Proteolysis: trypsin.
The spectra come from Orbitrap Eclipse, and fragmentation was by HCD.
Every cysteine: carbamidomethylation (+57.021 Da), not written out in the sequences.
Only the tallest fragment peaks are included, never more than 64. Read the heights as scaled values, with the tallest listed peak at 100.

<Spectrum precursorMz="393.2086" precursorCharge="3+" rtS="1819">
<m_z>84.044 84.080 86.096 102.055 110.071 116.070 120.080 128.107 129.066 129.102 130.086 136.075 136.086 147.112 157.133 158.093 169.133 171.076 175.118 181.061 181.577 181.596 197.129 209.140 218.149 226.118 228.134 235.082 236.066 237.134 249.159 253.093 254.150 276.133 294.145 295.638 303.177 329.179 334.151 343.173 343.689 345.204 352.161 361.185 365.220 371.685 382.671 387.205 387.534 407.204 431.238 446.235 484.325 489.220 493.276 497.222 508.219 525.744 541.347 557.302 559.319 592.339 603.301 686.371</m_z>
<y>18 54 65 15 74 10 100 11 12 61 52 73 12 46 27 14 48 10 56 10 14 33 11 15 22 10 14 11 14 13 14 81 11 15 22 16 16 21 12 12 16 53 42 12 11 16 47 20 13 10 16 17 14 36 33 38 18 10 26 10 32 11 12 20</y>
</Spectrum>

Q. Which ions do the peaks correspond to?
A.
147.112  y1 +K
218.149  y2 +A
365.220  y3 +F
493.276  y5 +GA
592.339  y6 +V
345.204  y7²⁺ +P
253.093  b2 +DH
352.161  b3 +V
489.220  b4 +H
343.173  b6²⁺ +PV
371.685  b7²⁺ +G
407.204  b8²⁺ +A
129.102  y1-H2O
130.086  y1-NH3
235.082  b2-H2O
334.151  b3-H2O
387.205  prec-H2O³⁺
387.534  prec-NH3³⁺
228.134  internal-VGA
254.150  internal-PVG
276.133  internal-GAF
84.080  imm K-NH3
110.071  imm H
120.080  imm F

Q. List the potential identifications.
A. DHVHPVGAFAK
Est. probability: 0.99